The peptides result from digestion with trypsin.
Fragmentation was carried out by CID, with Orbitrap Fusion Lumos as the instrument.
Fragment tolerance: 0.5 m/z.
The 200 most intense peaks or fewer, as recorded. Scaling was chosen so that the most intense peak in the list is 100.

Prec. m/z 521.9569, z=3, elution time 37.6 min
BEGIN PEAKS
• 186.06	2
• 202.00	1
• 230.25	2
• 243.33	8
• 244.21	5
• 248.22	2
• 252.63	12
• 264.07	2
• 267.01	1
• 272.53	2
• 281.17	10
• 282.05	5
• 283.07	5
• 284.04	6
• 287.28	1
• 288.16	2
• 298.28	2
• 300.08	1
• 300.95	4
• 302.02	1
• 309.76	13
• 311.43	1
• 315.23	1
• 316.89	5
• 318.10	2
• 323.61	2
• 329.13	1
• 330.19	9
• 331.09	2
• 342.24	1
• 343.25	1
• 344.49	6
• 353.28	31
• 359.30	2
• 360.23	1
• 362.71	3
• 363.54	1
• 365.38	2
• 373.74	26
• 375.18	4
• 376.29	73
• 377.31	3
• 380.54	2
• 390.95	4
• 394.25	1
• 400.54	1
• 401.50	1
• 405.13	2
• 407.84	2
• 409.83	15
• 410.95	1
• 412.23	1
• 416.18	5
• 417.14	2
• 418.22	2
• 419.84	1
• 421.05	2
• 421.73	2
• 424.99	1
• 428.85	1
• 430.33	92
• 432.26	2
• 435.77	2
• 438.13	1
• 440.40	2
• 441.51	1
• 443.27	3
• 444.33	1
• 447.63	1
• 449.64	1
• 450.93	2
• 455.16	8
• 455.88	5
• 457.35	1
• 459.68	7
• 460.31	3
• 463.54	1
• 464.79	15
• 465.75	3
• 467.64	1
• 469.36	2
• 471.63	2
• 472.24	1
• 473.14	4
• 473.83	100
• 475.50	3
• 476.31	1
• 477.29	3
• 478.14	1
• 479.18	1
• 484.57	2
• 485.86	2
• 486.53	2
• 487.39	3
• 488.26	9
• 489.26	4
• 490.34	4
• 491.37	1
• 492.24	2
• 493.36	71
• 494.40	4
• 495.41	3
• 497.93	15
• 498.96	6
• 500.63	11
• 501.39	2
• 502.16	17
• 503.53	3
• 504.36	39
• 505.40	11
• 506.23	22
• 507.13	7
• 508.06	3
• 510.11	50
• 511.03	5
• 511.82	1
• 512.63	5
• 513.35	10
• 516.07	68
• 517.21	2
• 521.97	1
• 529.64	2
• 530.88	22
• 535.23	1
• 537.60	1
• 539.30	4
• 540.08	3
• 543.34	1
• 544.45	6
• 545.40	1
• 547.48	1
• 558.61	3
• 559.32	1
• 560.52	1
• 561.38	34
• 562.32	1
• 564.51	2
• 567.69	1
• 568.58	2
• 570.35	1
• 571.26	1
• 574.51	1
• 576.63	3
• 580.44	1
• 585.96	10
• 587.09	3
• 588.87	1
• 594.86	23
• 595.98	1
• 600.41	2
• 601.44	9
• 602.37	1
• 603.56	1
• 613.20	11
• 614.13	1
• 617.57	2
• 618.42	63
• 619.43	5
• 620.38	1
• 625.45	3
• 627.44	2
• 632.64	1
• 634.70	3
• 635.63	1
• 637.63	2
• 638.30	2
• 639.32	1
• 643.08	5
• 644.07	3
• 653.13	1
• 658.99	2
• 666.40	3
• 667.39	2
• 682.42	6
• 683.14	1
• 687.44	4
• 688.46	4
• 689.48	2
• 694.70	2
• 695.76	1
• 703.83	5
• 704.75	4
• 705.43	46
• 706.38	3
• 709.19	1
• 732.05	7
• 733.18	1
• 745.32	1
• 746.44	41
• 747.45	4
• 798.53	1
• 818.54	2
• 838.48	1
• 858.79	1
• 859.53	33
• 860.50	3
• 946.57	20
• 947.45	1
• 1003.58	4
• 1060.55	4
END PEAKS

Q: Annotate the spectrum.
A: 376.29: y1 +K[+229.1629], 504.36: y2 +Q, 252.63: y2++, 561.38: y3 +G, 281.17: y3++, 618.42: y4 +G, 705.43: y5 +S, 353.28: y5++, 818.54: y6 +L, 409.83: y6++, 746.44: b4, 373.74: b4++, 859.53: b5 +L, 430.33: b5++, 1003.58: b7 +SG, 502.16: b7++, 1060.55: b8 +G, 530.88: b8++, 487.39: y2-NH3, 493.36: b7-H2O++, 585.96: b9-H2O++, 309.76: y4++ or b3++, 464.79: b6-H2O++ or y7-H2O++, 473.83: y7++ or b6++, 601.44: y4-NH3 or b3-NH3, 946.57: y7 or b6, 516.07: prec-H2O+++, 377.31: y1 iso1, 505.40: y2 iso1, 562.32: y3 iso1, 619.43: y4 iso1, 706.38: y5 iso1, 747.45: b4 iso1, 860.50: b5 iso1

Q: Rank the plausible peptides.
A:
1) [+229.1629]-EMQQLSGGQK[+229.1629], probability 0.99

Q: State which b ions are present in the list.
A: b4, b5, b7 and b8.

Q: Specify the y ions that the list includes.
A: y1, y2, y3, y4, y5 and y6.

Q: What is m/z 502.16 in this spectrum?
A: The peak at m/z 502.16 is b7++: the first 7 residues (EMQQLSG), charge 2+.